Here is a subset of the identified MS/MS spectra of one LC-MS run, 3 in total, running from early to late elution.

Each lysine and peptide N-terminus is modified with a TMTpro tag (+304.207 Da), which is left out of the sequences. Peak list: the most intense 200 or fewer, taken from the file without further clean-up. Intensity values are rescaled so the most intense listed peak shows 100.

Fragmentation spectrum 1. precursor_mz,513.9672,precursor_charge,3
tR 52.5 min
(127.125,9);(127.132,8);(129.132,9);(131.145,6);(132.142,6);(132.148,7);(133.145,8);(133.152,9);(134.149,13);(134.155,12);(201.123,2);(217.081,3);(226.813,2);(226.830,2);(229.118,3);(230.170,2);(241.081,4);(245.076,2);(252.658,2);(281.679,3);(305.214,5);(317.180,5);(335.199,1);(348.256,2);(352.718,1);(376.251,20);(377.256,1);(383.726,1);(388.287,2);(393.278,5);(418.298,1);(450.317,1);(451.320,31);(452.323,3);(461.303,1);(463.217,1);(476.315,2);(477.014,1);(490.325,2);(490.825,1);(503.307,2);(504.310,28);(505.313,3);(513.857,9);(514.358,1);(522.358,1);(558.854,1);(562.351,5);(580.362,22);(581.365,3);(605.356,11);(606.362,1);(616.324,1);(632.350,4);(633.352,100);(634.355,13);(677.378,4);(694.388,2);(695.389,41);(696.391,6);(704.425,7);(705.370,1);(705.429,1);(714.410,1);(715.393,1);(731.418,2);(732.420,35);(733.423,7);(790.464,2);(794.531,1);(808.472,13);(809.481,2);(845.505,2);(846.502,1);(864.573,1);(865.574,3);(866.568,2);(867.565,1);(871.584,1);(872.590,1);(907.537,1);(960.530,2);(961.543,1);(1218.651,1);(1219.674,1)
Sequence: AQEVIDEK (confidence 0.99)
Precursor mass error: -0.2 ppm
From protein: Signal recognition particle protein (srp54, Q6ML93)
Measured neutral mass: 1538.880 Da
What each peak is: 127.125 is reporter ion; 127.132 is reporter ion; 129.132 is reporter ion; 131.145 is reporter ion; 132.142 is reporter ion; 132.148 is reporter ion; 133.145 is reporter ion; 133.152 is reporter ion; 134.149 is reporter ion; 134.155 is reporter ion; 201.123 is int EV-CO; 217.081 is int DE-CO; 229.118 is int EV; 245.076 is int DE; 281.679 is y2-H2O^2; 305.214 is cleaved tag; 348.256 is a1; 376.251 is b1; 377.256 is b1 iso1; 451.320 is y1; 452.323 is y1 iso1; 476.315 is a2; 504.310 is b2; 505.313 is b2 iso1; 562.351 is y2-H2O; 580.362 is y2; 581.365 is y2 iso1; 605.356 is a3; 606.362 is a3 iso1; 616.324 is b3-NH3; 633.352 is b3; 634.355 is b3 iso1; 677.378 is y3-H2O; 695.389 is y3; 696.391 is y3 iso1; 704.425 is a4; 705.429 is a4 iso1; 714.410 is b4-H2O; 715.393 is b4-NH3; 732.420 is b4; 733.423 is b4 iso1; 790.464 is y4-H2O; 808.472 is y4; 809.481 is y4 iso1; 845.505 is b5; 846.502 is b5 iso1; 907.537 is y5; 960.530 is b6

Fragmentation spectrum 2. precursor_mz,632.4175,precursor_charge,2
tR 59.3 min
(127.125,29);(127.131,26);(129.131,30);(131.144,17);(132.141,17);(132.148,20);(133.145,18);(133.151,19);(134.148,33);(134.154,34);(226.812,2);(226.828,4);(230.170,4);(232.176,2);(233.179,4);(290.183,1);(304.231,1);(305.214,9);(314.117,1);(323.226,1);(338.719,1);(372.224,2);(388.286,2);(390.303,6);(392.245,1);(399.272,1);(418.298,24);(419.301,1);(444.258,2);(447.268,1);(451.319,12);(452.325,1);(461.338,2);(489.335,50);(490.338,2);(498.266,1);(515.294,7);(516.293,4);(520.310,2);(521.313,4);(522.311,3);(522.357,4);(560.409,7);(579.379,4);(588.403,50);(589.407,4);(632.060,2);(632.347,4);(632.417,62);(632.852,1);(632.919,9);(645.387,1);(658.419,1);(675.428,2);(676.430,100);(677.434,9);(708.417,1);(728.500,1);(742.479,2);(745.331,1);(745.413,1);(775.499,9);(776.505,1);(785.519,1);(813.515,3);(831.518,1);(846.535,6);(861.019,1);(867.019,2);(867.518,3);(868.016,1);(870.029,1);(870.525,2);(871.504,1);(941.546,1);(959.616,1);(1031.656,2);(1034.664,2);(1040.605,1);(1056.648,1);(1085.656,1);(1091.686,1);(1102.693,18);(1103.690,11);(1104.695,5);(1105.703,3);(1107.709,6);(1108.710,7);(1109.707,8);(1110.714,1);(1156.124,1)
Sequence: LAVPGAK (confidence 0.99)
Precursor mass error: -0.2 ppm
From protein: Component of the Tol biopolymer transport system (Bd2053, Q6MLF8)
Measured neutral mass: 1262.820 Da
What each peak is: 127.125 is reporter ion; 127.131 is reporter ion; 129.131 is reporter ion; 131.144 is reporter ion; 132.141 is reporter ion; 132.148 is reporter ion; 133.145 is reporter ion; 133.151 is reporter ion; 134.148 is reporter ion; 134.154 is reporter ion; 305.214 is cleaved tag; 338.719 is y4^2; 390.303 is a1; 418.298 is b1; 419.301 is b1 iso1; 451.319 is y1; 452.325 is y1 iso1; 461.338 is a2; 489.335 is b2; 490.338 is b2 iso1; 522.357 is y2; 560.409 is a3; 579.379 is y3; 588.403 is b3; 589.407 is b3 iso1; 632.417 is precursor^2; 632.919 is precursor^2 iso1; 658.419 is y4-H2O; 676.430 is y4; 677.434 is y4 iso1; 742.479 is b5; 775.499 is y5; 776.505 is y5 iso1; 785.519 is a6; 813.515 is b6; 846.535 is y6

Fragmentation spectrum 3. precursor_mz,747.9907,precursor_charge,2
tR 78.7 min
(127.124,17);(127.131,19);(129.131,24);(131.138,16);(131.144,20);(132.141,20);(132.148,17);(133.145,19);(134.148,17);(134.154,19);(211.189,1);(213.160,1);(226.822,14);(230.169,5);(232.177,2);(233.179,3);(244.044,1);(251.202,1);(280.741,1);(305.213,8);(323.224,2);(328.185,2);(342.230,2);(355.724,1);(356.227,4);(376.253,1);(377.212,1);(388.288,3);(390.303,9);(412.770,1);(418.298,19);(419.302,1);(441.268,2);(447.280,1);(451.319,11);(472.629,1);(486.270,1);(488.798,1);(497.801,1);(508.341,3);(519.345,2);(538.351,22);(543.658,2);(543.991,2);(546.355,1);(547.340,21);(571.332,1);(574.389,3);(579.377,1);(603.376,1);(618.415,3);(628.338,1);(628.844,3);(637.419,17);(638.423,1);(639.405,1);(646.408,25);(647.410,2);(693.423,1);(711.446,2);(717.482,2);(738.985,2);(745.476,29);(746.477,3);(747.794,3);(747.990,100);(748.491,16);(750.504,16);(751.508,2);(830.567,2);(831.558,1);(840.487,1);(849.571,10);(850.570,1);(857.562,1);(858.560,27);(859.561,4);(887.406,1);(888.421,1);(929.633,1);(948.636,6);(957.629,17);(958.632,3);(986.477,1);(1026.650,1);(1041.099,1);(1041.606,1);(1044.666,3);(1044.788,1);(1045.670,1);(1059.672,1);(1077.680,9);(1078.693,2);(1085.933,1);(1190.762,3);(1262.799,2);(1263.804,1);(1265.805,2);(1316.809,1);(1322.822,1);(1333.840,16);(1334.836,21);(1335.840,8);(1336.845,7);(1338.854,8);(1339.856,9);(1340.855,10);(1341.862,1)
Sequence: IEVVLVSK (confidence 0.99)
Precursor mass error: -0.6 ppm
From protein: PilZ domain-containing protein (Bd0378, Q6MQT2)
Measured neutral mass: 1493.967 Da
What each peak is: 127.124 is reporter ion; 127.131 is reporter ion; 129.131 is reporter ion; 131.138 is reporter ion; 131.144 is reporter ion; 132.141 is reporter ion; 132.148 is reporter ion; 133.145 is reporter ion; 134.148 is reporter ion; 134.154 is reporter ion; 213.160 is int VL; 305.213 is cleaved tag; 328.185 is int EVV; 390.303 is a1; 418.298 is b1; 419.302 is b1 iso1; 441.268 is int EVVL; 451.319 is y1; 519.345 is a2; 538.351 is y2; 547.340 is b2; 618.415 is a3; 637.419 is y3; 638.423 is y3 iso1; 646.408 is b3; 647.410 is b3 iso1; 717.482 is a4; 738.985 is precursor-H2O^2; 745.476 is b4; 746.477 is b4 iso1; 747.990 is precursor^2; 748.491 is precursor^2 iso1; 750.504 is y4; 751.508 is y4 iso1; 830.567 is a5; 831.558 is y5-H2O; 849.571 is y5; 850.570 is y5 iso1; 858.560 is b5; 859.561 is b5 iso1; 929.633 is a6; 948.636 is y6; 957.629 is b6; 958.632 is b6 iso1; 1026.650 is b7-H2O; 1044.666 is b7; 1045.670 is b7 iso1; 1059.672 is y7-H2O; 1077.680 is y7; 1078.693 is y7 iso1
Further peaks fit a co-eluting peptide: LVGHLSTEDFFNAGK/3 at m/z 748.42, with 508.341 is y2; 574.389 is b3; 579.377 is y3; 693.423 is y4; 711.446 is b4; 840.487 is y5

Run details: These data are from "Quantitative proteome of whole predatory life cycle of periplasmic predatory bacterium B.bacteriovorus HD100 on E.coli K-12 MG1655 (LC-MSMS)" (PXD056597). This one is from Bdellovibrio bacteriovorus HD100. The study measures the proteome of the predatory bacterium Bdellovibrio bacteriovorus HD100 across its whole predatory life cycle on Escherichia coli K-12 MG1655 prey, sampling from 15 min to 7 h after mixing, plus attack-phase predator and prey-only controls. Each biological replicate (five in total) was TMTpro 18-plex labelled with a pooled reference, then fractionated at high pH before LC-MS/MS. Sample conditions: strain: HD100 and K-12 MG1655; material: cell pellet; genotype: wild type; medium: Ca/HEPES buffer. Cleavage enzyme: trypsin. Instrument = Orbitrap Fusion Lumos.